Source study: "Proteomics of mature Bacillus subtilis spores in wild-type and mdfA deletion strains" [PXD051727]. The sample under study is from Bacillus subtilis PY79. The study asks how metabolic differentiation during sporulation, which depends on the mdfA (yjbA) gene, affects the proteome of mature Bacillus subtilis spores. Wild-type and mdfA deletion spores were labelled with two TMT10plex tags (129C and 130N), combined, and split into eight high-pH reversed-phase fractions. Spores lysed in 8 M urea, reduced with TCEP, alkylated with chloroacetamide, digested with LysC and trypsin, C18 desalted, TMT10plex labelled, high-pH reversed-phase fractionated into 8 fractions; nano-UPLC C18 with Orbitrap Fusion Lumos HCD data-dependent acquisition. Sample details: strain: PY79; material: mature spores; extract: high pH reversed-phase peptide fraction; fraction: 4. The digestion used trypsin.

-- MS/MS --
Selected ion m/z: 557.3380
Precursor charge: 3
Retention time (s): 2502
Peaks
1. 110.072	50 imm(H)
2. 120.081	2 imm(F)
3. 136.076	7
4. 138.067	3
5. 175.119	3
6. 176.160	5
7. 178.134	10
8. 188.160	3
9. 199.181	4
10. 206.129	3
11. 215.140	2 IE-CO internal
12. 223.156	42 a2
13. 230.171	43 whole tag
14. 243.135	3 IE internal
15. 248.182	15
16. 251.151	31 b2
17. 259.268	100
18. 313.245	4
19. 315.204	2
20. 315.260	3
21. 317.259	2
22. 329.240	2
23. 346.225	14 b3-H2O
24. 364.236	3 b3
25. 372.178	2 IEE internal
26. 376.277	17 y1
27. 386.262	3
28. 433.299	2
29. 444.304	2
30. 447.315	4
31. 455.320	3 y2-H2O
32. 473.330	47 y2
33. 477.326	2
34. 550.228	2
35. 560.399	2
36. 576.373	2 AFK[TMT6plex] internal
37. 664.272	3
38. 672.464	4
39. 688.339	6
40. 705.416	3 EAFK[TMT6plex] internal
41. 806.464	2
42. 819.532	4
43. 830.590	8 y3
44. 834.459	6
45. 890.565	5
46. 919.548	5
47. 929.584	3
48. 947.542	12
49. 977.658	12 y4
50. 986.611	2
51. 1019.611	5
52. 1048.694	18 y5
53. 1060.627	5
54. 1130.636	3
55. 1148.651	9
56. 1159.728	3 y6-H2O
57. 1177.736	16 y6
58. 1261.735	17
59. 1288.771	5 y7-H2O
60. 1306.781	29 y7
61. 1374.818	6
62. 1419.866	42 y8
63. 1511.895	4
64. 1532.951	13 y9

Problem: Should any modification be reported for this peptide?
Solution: Yes, the peptide bears a TMT 6/10/11-plex tag on K8 and a TMT 6/10/11-plex tag on K10.

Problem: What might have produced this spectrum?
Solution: HLIEEAFK[TMT6plex]PK[TMT6plex] - 0.99

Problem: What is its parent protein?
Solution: DegV domain-containing protein YitS (yitS, P70945), residues 247 to 256.

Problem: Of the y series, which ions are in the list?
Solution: y1, y2, y3, y4, y5, y6, y7, y8 and y9.

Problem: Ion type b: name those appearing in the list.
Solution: b2 and b3.

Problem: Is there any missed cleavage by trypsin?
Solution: No.